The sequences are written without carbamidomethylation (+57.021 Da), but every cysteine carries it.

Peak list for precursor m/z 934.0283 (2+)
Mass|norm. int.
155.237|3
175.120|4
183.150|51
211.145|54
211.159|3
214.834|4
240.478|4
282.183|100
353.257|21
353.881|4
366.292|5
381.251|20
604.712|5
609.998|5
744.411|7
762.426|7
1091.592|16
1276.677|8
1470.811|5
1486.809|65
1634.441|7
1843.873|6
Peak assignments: 175.12 y1 | 762.43 y6 | 1091.59 y9 | 1276.68 y11 | 1486.81 y13 | 211.15 b2 | 282.18 b3 | 381.25 b4 | 183.15 a2 | 353.26 a4
Matches:
  PLAVPLGQTEVFQALQR (90%)
Chemical formula: C85H139N23O24
Calculated monoisotopic mass: 1866.0363 Da
Bond coverage: 7 of 16
From protein: THO complex subunit 6 (THOC6, Q86W42)
Neutral mass: 1866.042 Da
Stretches of unproven order: P1-L2, P5-L6, G7-Q8, T9-V11, F12-Q16

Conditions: The sample analysed here came from Homo sapiens. Precursor fragmentation: HCD.